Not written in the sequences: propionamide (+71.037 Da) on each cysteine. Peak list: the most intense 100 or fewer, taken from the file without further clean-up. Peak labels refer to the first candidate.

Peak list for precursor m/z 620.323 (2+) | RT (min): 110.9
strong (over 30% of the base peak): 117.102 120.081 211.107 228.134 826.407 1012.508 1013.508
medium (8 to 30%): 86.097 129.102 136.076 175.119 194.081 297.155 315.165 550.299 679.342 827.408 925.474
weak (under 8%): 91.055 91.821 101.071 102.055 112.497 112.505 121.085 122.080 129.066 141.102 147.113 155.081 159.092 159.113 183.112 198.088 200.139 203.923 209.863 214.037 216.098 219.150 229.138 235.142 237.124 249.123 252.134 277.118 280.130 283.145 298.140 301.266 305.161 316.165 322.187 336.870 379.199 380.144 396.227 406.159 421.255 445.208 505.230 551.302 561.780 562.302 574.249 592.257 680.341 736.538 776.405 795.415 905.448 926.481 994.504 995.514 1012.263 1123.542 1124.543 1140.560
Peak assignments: 1012.51 = y8, 826.41 = y6, 228.13 = b2, 1013.51 = y8 isotope, 211.11 = b2-NH3, 120.08 = immonium F, 297.16 = b3-H2O, 925.47 = y7, 679.34 = y5, 550.30 = y4, 827.41 = y6 isotope, 315.17 = b3, 175.12 = y1, 322.19 = y2, 421.26 = y3, 1123.54 = y9-NH3, 926.48 = y7 isotope, 198.09 = int(QS-H2O), 200.14 = a2, 298.14 = b3-NH3, 406.16 = int(FEE), 216.10 = int(QS), 277.12 = int(FE), 551.30 = y4 isotope, 305.16 = y2-NH3, 101.07 = immonium Q, 680.34 = y5 isotope, 994.50 = y8-H2O, 396.23 = b4-H2O, 561.78 = y9-H2O^2, 102.06 = immonium E, 316.17 = b3 isotope, 229.14 = b2 isotope, 121.09 = immonium F isotope, 249.12 = int(FE-CO), 1124.54 = y9-NH3 isotope, 995.51 = y8-H2O isotope, 1140.56 = y9, 505.23 = int(VFEE)
Sequences that fit:
  VQSVFEEVFR	0.99
Chemical formula: C57H86N14O17 | Calculated monoisotopic mass: 1238.6295 Da | Bond coverage: 9 of 9 | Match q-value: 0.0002 | Observed mass: 1238.631 Da | Order not fixed by the main ion series: none

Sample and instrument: Experimental condition: method: Q Exactive HF. Protease for the digest: trypsin. Fragmentation was carried out by HCD.